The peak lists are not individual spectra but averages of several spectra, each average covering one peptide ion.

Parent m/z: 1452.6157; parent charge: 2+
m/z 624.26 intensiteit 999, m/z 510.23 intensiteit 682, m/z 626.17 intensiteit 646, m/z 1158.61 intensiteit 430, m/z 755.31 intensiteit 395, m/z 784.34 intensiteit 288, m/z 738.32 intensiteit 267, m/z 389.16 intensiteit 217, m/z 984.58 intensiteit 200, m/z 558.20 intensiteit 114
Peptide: QSSMENISTPYQGS[Phospho]GVSSLSNDSSFSK 10%; or QSSMENIST[Phospho]PYQGSGVSSLSNDSSFSK 10%; or QSS[Phospho]MENISTPYQGSGVSSLSNDSSFSK 10%; or QS[Phospho]SMENISTPYQGSGVSSLSNDSSFSK 10%
The peaks do not settle the modification site.
Explained peaks (first sequence):
m/z 624.26 intensiteit 999 "?", m/z 510.23 intensiteit 682 "?", m/z 626.17 intensiteit 646 "?", m/z 1158.61 intensiteit 430 "y11", m/z 755.31 intensiteit 395 "?", m/z 784.34 intensiteit 288 "y7", m/z 738.32 intensiteit 267 "?", m/z 389.16 intensiteit 217 "?", m/z 984.58 intensiteit 200 "y9", m/z 558.20 intensiteit 114 "?"

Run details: The material is from Zea mays. Fragmentation method: HCD. The fragment scans are low resolution (about ±0.5 m/z).